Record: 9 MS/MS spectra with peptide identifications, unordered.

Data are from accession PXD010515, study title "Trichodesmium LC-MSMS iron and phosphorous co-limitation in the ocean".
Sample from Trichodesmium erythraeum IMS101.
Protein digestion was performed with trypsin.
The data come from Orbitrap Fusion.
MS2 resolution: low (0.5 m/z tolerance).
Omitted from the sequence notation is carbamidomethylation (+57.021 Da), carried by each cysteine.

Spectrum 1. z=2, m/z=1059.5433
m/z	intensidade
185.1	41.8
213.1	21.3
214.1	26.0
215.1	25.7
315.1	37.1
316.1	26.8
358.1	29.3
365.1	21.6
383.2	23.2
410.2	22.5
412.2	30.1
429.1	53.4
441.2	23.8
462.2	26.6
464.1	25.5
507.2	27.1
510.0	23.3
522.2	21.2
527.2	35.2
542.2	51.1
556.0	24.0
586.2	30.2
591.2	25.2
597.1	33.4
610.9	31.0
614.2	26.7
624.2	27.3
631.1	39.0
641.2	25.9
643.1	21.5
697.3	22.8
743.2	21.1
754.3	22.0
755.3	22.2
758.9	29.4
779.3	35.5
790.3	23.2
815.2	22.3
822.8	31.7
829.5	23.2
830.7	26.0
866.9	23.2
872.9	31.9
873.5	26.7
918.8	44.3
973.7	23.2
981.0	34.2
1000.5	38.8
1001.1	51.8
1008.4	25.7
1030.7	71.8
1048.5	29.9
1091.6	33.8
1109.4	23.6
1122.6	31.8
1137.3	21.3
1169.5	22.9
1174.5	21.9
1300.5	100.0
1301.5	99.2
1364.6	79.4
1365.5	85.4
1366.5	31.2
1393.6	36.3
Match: LVTNVNLPLM[+15.9949]LDSTEWEK
Conf.: 90%
Monoisotopic mass: 2117.0715 Da; Share of listed intensity explained: 18%; Neutral mass: 2117.072 Da
Fragment ions: 185.1 a2 | 213.1 b2 | 410.2 b4-H2O | 462.2 y3 | 527.2 b5 | 591.2 y4 | 624.2 b6-NH3 | 641.2 b6 | 754.3 b7 | 779.3 y6 | 1137.3 y9-NH3 | 1364.6 y11

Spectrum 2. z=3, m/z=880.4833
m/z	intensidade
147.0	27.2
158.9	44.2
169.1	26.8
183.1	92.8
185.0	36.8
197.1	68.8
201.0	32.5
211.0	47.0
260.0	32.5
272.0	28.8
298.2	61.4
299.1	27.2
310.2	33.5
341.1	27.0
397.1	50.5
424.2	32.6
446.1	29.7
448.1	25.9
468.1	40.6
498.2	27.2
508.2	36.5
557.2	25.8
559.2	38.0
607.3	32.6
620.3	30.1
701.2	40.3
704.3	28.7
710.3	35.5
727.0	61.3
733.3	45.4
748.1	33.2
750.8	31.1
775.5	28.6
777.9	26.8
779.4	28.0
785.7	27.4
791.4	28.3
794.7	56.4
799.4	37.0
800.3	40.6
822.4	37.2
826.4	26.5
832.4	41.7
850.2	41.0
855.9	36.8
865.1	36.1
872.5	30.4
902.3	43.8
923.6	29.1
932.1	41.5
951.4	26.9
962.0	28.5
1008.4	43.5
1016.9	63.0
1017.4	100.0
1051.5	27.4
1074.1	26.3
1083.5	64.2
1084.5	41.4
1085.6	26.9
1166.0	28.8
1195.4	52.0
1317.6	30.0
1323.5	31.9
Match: VPISPLPSSPVIEKEDTYQLWLK
Conf.: 99%
Monoisotopic mass: 2638.4258 Da; Share of listed intensity explained: 31%; Neutral mass: 2638.428 Da
Fragment ions: 147.0 y1 | 158.9 Imm-W | 169.1 a2 | 197.1 b2 | 260.0 y2 | 310.2 b3 | 397.1 b4 | 446.1 y3 | 559.2 y4 | 607.3 b6 | 704.3 b7 | 727.0 y11++ | 791.4 b8 | 951.4 y7 | 1017.4 y17++ | 1074.1 y18++ | 1166.0 y20++ | 1195.4 y9 | 1323.5 y10

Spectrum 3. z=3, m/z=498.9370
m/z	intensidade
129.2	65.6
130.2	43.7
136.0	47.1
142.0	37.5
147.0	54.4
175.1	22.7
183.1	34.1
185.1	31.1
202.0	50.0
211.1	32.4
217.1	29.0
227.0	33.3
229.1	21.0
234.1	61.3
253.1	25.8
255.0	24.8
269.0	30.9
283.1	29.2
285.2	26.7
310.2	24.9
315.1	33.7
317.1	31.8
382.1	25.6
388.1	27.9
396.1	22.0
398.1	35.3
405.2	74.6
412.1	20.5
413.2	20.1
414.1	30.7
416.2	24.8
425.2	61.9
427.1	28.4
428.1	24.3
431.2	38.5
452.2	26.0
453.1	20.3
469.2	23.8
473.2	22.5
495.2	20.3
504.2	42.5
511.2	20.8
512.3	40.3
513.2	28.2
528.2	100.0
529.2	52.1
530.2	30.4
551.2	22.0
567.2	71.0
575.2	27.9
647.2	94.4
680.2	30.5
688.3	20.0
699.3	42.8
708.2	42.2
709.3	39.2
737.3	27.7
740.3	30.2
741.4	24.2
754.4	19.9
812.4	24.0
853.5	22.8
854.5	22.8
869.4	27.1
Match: SNIPLYVGFVGSNK
Conf.: 98%
Monoisotopic mass: 1493.7878 Da; Share of listed intensity explained: 23%; Neutral mass: 1493.789 Da
Fragment ions: 136.0 Imm-Y | 147.0 y1 | 202.0 b2 | 315.1 b3 | 388.1 y4-NH3 | 405.2 y4 | 412.1 b4 | 504.2 y5 | 647.2 y12++ | 688.3 b6 | 708.2 y7

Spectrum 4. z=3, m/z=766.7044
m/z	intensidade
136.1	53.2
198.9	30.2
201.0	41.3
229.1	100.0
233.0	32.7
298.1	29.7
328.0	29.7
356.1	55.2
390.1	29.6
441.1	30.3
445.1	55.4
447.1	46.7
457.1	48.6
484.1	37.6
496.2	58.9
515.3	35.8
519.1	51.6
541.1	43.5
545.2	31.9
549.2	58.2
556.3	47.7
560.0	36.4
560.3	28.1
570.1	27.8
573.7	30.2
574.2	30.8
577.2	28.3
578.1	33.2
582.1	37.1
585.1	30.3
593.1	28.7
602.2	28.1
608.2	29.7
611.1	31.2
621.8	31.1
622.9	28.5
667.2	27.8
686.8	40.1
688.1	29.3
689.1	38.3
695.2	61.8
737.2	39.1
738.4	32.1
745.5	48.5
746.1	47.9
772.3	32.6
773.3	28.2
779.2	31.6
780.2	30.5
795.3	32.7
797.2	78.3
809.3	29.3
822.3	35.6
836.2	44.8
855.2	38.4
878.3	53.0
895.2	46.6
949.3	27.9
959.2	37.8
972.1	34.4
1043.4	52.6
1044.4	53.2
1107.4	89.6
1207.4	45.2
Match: VEMITPEEYVGTLM[+15.9949]ELGQSR
Conf.: 90%
Monoisotopic mass: 2297.0919 Da; Share of listed intensity explained: 21%; Neutral mass: 2297.091 Da
Fragment ions: 136.1 Imm-Y | 201.0 a2 | 229.1 b2 | 390.1 y3 | 447.1 y4 | 560.0 y5 | 574.2 b5 | 689.1 y6 | 836.2 y7 | 949.3 y8 | 1107.4 y10

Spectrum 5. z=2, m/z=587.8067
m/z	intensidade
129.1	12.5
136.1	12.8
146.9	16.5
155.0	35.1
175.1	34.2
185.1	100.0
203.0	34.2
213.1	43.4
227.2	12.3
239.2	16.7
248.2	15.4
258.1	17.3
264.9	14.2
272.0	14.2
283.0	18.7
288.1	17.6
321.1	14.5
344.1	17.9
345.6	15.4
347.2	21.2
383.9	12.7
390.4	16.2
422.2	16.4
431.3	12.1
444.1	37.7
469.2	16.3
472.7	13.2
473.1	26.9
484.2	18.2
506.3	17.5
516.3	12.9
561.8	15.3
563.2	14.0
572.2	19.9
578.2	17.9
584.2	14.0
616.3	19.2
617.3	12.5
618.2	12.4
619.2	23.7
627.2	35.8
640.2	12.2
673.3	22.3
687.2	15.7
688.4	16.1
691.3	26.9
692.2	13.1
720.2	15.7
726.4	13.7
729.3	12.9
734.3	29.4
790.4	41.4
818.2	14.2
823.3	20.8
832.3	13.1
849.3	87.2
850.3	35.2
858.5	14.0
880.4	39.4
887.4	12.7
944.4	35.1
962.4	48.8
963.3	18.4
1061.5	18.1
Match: VMGPVM[+15.9949]QQLR
Conf.: 98%
Monoisotopic mass: 1173.5998 Da; Share of listed intensity explained: 23%; Neutral mass: 1173.599 Da
Fragment ions: 175.1 y1 | 203.0 a2 | 213.1 b2-H2O | 288.1 b3 or y2 | 444.1 y7++ | 472.7 y8++ | 484.2 b5 | 691.3 y5 | 692.2 y5 isotope | 790.4 y6 | 887.4 y7 | 944.4 y8

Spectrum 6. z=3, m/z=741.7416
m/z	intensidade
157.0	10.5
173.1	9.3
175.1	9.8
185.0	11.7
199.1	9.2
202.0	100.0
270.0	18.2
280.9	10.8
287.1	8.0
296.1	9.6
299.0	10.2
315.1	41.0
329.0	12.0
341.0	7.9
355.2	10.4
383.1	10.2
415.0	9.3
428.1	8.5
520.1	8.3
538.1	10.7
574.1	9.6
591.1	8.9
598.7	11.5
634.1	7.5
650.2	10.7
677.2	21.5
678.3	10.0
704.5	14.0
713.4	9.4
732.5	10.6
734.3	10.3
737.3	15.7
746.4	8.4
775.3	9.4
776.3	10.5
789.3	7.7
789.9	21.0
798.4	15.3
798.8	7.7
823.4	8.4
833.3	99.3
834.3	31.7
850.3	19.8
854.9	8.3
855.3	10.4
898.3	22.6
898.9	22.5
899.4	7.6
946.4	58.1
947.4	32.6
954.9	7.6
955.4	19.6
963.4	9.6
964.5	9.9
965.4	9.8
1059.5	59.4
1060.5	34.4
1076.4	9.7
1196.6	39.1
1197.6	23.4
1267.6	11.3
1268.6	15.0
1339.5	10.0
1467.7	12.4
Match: SNLLSIQEAAHLLGVSSNTLR
Conf.: 99%
Monoisotopic mass: 2222.2019 Da; Share of listed intensity explained: 66%; Neutral mass: 2222.203 Da
Fragment ions: 157.0 y1-H2O | 175.1 y1 | 185.0 b2-NH3 | 202.0 b2 | 270.0 y2-H2O | 287.1 a3 | 315.1 b3 | 428.1 b4 | 598.7 y11++ | 634.1 y12++ | 677.2 y6 | 678.3 y6 isotope | 734.3 y14++ | 776.3 y7 | 789.3 y15-H2O++ | 798.4 y15++ | 833.3 y8 | 834.3 y8 isotope | 855.3 y16++ | 898.3 y17++ | 946.4 y9 | 947.4 y9 isotope | 955.4 y18++ | 1059.5 y10 | 1060.5 y10 isotope | 1196.6 y11 | 1197.6 y11 isotope | 1267.6 y12 | 1467.7 y14

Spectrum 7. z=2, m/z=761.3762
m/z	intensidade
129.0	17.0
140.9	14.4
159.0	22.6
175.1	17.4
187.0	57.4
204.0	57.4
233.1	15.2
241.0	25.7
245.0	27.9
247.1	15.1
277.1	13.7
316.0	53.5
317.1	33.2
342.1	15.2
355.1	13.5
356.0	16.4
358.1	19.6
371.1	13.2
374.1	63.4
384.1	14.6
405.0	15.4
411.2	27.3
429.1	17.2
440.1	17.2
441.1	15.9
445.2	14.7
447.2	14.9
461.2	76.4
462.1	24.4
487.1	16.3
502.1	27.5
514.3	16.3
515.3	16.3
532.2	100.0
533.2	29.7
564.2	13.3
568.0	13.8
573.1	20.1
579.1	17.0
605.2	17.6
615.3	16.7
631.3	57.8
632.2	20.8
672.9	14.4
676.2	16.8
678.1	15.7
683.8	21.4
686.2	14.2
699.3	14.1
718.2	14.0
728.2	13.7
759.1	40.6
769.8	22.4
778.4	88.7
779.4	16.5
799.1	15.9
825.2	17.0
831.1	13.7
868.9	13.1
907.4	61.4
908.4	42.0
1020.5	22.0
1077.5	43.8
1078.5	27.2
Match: ADEEGLEFVASGIGK
Conf.: 99%
Monoisotopic mass: 1520.7359 Da; Share of listed intensity explained: 57%; Neutral mass: 1520.738 Da
Fragment ions: 129.0 y1-H2O | 159.0 a2 | 187.0 b2 | 204.0 y2 | 316.0 b3 | 356.0 y4-H2O | 374.1 y4 | 445.2 b4 or y9-H2O++ | 461.2 y5 | 462.1 y5 isotope | 502.1 b5 | 532.2 y6 | 533.2 y6 isotope | 615.3 b6 | 631.3 y7 | 632.2 y7 isotope | 778.4 y8 | 779.4 y8 isotope | 907.4 y9 | 908.4 y9 isotope | 1020.5 y10 | 1077.5 y11 | 1078.5 y11 isotope

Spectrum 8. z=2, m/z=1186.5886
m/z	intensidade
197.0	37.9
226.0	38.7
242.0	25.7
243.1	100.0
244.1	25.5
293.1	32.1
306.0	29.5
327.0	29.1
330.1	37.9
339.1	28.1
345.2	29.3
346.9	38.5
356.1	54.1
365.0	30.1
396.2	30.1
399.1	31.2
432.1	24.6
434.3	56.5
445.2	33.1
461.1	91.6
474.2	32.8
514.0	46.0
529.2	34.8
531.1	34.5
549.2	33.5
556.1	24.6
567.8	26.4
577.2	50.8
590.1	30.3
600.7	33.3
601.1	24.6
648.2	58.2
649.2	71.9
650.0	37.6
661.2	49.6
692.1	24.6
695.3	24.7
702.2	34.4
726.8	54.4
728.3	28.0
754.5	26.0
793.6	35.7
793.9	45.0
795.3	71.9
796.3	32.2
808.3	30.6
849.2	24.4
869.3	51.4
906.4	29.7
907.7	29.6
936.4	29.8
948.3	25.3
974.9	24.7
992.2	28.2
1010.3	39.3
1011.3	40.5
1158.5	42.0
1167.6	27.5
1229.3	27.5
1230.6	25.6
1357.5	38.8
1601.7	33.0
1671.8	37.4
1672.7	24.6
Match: LELAQFAELEAFSQFASDLDK
Conf.: 90%
Monoisotopic mass: 2371.1584 Da; Share of listed intensity explained: 23%; Neutral mass: 2371.163 Da
Fragment ions: 243.1 b2 | 356.1 b3 | 399.1 a4 | 577.2 y5 | 648.2 y6 | 702.2 b6 | 795.3 y7 | 796.3 y7 isotope | 906.4 y8-NH3 | 1010.3 y9 | 1357.5 y12

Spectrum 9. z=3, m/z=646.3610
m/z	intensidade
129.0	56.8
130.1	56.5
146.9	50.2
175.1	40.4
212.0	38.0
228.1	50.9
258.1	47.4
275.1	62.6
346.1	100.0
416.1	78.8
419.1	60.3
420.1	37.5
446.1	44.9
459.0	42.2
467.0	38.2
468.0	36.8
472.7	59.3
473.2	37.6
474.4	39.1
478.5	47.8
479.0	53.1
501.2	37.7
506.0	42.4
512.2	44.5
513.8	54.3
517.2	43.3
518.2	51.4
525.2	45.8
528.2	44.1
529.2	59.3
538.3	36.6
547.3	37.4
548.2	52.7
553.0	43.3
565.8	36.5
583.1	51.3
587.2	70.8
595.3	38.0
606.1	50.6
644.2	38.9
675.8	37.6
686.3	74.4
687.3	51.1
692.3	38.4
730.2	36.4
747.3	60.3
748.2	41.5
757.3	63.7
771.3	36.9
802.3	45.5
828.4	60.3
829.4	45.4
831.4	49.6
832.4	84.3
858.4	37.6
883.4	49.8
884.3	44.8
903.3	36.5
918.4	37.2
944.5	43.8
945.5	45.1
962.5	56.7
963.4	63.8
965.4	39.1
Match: ILIHAAAGGTGM[+15.9949]AAVQIAQK
Conf.: 99%
Monoisotopic mass: 1936.0564 Da; Share of listed intensity explained: 28%; Neutral mass: 1936.061 Da
Fragment ions: 129.0 y1-H2O | 146.9 y1 | 275.1 y2 | 346.1 y3 | 517.2 y10++ | 548.2 b5 | 587.2 y5 | 675.8 b15++ | 686.3 y6 | 747.3 b8 | 757.3 y7 | 828.4 y8 | 832.4 b18++ | 962.5 b11